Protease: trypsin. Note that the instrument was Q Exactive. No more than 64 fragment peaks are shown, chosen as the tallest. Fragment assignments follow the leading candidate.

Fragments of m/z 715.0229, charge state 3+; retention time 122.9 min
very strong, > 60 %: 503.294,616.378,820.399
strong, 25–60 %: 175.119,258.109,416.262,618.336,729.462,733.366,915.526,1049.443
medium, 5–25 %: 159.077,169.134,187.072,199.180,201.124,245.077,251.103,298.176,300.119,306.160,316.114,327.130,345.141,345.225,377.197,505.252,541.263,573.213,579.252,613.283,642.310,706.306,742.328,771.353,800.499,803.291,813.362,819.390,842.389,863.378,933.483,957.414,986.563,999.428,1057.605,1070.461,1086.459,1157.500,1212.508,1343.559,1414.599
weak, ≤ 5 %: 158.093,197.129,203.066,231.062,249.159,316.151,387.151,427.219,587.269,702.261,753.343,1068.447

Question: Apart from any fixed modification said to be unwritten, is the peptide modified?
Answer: The answer is no.

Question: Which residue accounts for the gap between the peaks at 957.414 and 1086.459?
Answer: A residue mass of 129.043, that of glutamate (E), matches the observed gap of 129.045.

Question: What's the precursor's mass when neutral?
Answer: Taking the proton mass 1.00728 off the m/z and then multiplying by 3 gives 2142.047 Da.

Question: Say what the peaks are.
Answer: 175.119: y1 +R | 345.225: y3 +GL | 416.262: y4 +A | 503.294: y5 +S | 616.378: y6 +I | 729.462: y7 +L | 800.499: y8 +A | 915.526: y9 +D | 986.563: y10 +A | 1057.605: y11 +A | 187.072: b2 +AD | 258.109: b3 +A | 345.141: b4 +S | 541.263: b6 +PV | 642.310: b7 +T | 771.353: b8 +E | 842.389: b9 +A | 957.414: b10 +D | 1086.459: b11 +E | 1157.500: b12 +A | 1343.559: b14 +AD | 1414.599: b15 +A | 158.093: y1-NH3 | 327.130: b4-H2O | 753.343: b8-H2O | 1068.447: b11-H2O | 159.077: a2 | 169.134: int(PV-CO) | 197.129: int(PV) | 201.124: int(VT) | 245.077: int(DE) | 298.176: int(PVT) | 316.114: int(EAD) | 387.151: int(ADEA) | 427.219: int(PVTE) | 613.283: int(PVTEAD)

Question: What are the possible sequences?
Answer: ADASPVTEADEAADALISAGLR
Reliability: 99%
Probably co-isolated: DDLKDEFADYLSDLQAMR, 3+, precursor 715.67. Ions: 231.062: b2 | 306.160: y2 | 377.197: y3 | 505.252: y4 | 587.269: b5 | 618.336: y5 | 733.366: y6 | 820.399: y7 | 863.378: b7 | 933.483: y8 | 1049.443: b9 | 1212.508: b10